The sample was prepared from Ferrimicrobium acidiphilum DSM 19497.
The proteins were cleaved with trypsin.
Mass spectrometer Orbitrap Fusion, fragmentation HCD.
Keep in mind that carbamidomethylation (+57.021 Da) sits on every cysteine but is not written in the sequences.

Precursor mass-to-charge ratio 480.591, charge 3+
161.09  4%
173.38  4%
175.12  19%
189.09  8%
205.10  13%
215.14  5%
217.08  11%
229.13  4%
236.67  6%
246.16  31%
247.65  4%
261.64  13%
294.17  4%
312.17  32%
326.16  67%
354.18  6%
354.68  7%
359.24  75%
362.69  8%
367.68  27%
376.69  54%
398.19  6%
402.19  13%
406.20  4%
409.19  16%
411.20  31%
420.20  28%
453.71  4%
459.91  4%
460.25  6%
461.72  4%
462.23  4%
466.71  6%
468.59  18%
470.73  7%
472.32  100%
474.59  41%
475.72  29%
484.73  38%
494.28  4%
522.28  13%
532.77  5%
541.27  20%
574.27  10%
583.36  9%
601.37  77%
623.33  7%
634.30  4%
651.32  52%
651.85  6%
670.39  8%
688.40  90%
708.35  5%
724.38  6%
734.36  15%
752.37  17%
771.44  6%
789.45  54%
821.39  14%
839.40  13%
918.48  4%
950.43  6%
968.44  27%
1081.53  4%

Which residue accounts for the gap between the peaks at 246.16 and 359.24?
The difference is 113.08, which corresponds to leucine or isoleucine (L/I), residue mass 113.08.

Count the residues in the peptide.
The peptide has 12 residues.

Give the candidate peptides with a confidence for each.
HRDLETSELLAR
Chance of being right: 99%
Competing matches: nothing close

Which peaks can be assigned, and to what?
internal TS-CO	161.09
y1	175.12
internal TS	189.09
b3++	205.10
internal SE	217.08
y2-NH3	229.13
y4++	236.67
y2	246.16
b4++	261.64
b2	294.17
b5++	326.16
y3	359.24
b6-H2O++	367.68
b6++	376.69
b3	409.19
b7-H2O++	411.20
b7++	420.20
y4	472.32
precursor-H2O+++	474.59
b8-H2O++	475.72
b8++	484.73
a4	494.28
b4	522.28
b9++	541.27
y5-H2O	583.36
y5	601.37
a5	623.33
b5-NH3	634.30
b5	651.32
y11++	651.85
y6-H2O	670.39
y6	688.40
a6	724.38
b6-H2O	734.36
b6	752.37
y7-H2O	771.44
y7	789.45
b7-H2O	821.39
b7	839.40
y8	918.48
b8-H2O	950.43
b8	968.44
b9	1081.53

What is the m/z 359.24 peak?
The peak at m/z 359.24 is the ion y3, which here means the last 3 residues (LAR), charge 1+.

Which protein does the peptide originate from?
Carbon monoxide dehydrogenase medium chain (cutM1, A0A0D8FX23), residues 77 to 88.

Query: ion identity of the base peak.
At m/z 472.32 the ion is y4, which denotes the last 4 residues (LLAR), charge 1+.